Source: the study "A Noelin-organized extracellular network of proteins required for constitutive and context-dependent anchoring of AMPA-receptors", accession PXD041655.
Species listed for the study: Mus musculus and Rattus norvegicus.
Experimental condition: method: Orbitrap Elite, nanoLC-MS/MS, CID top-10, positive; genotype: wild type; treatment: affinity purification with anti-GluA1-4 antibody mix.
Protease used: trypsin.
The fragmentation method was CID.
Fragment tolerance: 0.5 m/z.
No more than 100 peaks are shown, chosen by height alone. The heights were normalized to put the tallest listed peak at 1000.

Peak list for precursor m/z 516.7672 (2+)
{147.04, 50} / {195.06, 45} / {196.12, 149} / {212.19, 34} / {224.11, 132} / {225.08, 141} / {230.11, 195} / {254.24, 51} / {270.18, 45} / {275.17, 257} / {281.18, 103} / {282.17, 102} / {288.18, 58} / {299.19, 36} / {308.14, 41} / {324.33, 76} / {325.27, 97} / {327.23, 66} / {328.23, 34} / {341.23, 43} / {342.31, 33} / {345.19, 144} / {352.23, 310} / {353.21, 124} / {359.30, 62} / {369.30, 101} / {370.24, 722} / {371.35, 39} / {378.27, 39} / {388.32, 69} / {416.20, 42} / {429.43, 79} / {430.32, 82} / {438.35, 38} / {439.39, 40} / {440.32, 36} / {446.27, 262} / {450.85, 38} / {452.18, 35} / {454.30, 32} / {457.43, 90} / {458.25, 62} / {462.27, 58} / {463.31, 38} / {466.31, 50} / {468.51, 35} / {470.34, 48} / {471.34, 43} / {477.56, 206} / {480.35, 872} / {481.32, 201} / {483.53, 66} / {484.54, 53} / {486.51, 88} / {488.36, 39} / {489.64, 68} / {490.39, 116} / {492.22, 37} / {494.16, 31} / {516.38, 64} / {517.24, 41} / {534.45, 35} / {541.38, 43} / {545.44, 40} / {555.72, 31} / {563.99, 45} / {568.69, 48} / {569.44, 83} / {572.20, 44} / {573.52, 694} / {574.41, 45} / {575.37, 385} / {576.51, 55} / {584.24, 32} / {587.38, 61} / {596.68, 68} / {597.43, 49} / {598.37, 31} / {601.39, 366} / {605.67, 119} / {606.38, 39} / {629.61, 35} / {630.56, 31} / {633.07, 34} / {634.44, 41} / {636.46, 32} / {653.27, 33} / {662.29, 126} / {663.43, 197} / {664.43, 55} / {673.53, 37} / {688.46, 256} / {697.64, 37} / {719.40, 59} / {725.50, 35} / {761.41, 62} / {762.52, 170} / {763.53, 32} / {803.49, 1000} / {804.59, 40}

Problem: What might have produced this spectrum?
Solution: {"TQDLESALR": "secure, 99%"}

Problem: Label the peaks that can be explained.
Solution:
212.19 b2-H2O
230.11 b2
327.23 b3-H2O
341.23 y3-H2O
345.19 b3
359.30 y3
430.32 a4
446.27 y4
457.43 y8-H2O++
575.37 y5
576.51 y5 iso1
587.38 b5
688.46 y6
803.49 y7
804.59 y7 iso1

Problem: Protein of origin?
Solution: Leucine zipper putative tumor suppressor 1 (Lzts1, P60853, Mus musculus), residues 431 to 439 (shared; other genes: 1).

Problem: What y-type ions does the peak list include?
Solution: y3, y4, y5, y6 and y7.

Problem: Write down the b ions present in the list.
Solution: b2, b3 and b5.